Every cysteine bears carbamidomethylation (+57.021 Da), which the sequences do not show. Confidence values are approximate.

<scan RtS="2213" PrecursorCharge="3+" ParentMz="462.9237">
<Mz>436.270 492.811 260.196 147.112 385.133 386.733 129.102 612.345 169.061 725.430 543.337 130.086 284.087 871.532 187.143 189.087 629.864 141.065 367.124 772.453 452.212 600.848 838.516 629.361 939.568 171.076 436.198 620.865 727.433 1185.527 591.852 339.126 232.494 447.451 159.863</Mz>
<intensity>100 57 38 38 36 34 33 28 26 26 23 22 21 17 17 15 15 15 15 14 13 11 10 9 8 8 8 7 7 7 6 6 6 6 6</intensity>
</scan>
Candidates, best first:
1. EGDTLVNRIELK	high, 99%
Formula: C59H103N17O21
Error: -1.6 ppm
Organism: Aequorea victoria
Cleavage: one end was not made by the enzyme
Residues the ladder does not order: N7-E10
Peak assignments: y1-H2O (129.102); y1-NH3 (130.086); y1 (147.112); b2-H2O (169.061); y2 (260.196); b3-H2O (284.087); b4-H2O (385.133); y6++ (386.733); y7++ (436.270); y8++ (492.811); y9++ (543.337); y10++ (600.848); y11++ (629.361); y7 (871.532)

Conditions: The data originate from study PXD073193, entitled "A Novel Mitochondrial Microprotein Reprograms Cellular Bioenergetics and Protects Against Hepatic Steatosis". Organism: Homo sapiens. The study looks for proteins that interact with MNP33, a newly found 28-amino-acid mitochondrial microprotein that protects against hepatic steatosis. Proteins were immunoprecipitated from human cells, run on a gel, and excised bands were analysed by LC-MS/MS in duplicate experiments. Conditions of this sample: extract: immunoprecipitate, in-gel tryptic digest. Protease used: trypsin. Measured on Orbitrap Exploris 480 (HCD).